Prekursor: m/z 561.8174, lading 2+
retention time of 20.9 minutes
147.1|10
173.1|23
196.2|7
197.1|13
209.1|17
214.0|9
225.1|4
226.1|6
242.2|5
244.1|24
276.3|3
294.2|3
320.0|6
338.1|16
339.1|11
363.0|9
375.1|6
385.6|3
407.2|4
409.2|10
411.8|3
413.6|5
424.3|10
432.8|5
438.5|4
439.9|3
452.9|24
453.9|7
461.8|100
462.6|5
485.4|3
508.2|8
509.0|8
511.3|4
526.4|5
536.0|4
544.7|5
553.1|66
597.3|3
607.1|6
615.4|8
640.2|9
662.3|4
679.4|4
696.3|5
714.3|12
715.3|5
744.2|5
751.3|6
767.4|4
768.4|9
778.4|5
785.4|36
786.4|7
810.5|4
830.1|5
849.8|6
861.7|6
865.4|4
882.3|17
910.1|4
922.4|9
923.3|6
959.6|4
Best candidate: TVHAVVNGTPK (confidence 99%)
Mods: none; Chemical formula: C49H83N15O15; Monoisotopic mass: 1121.6193 Da; Precursor error: +0.8 ppm; Intensity explained: 62%; Bond coverage: 8 of 10; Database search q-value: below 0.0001; Source protein: Large ribosomal subunit protein bL28 (rpmB, D6GR09); Precursor neutral mass: 1121.620 Da; Order not fixed by the main ion series: V6-G8
Marked peaks:
* 147.1 = y1
* 173.1 = a2
* 226.1 = y2-H2O
* 244.1 = y2
* 320.0 = b3-H2O
* 338.1 = b3
* 409.2 = b4
* 452.9 = y9-H2O++
* 461.8 = y9++
* 508.2 = b5
* 511.3 = y10++
* 553.1 = precursor-H2O++
* 597.3 = y6-H2O
* 615.4 = y6
* 696.3 = y7-H2O
* 714.3 = y7
* 715.3 = y7 13C
* 767.4 = y8-H2O
* 768.4 = y8-NH3
* 778.4 = b8
* 785.4 = y8
* 786.4 = y8 13C
* 922.4 = y9
* 923.3 = y9 13C

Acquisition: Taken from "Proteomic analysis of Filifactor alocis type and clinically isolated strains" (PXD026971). Sample origin: Filifactor alocis. The sample: material: cells; medium: fastidious anaerobe agar; time: 3 days; extract: tryptic digest (PreOmics iST). The enzyme used for digestion was trypsin. Data were collected with HCD fragmentation on Orbitrap Fusion. Fragment masses are of low resolution, good to about 0.5 m/z.